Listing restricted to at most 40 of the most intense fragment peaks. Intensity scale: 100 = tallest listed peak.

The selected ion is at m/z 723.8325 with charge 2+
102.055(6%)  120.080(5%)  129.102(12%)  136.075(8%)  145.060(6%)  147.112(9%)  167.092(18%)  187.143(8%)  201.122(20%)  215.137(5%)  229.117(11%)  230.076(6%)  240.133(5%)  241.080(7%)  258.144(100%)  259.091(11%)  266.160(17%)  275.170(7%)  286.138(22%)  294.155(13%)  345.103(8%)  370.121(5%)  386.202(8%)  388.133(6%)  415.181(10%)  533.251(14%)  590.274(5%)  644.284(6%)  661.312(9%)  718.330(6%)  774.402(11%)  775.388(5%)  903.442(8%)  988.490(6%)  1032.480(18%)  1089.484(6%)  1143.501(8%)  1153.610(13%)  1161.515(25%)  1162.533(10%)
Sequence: [Carbamidomethyl]-DLEEELQEEQK
Match confidence: 40%
Other contenders: D[Carbamidomethyl]LEEELQEEQK, 30%
Ion assignments (top candidate):
* 147.112 = y(1) +K
* 275.170 = y(2) +Q
* 533.251 = y(4) +EE
* 661.312 = y(5) +Q
* 774.402 = y(6) +L
* 903.442 = y(7) +E
* 1032.480 = y(8) +E
* 1161.515 = y(9) +E
* 286.138 = b(2) +[Carbamidomethyl]-DL
* 415.181 = b(3) +E
* 129.102 = y(1)-18
* 386.202 = y(3)-18
* 644.284 = y(5)-17
* 1143.501 = y(9)-18
* 145.060 = a(1)
* 258.144 = a(2)
* 241.080 = int. EE-18
* 259.091 = int. EE
* 370.121 = int. EEE-18
* 388.133 = int. EEE
* 102.055 = imm E

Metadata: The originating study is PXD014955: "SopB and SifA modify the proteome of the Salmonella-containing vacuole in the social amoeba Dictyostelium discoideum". The study covers Dictyostelium discoideum and Salmonella enterica subsp. enterica serovar Typhimurium str. 14028S. Conditions of this sample: fraction: gel slice 2. The proteins underwent trypsin digestion. Precursors were fragmented using HCD; instrument: Q Exactive.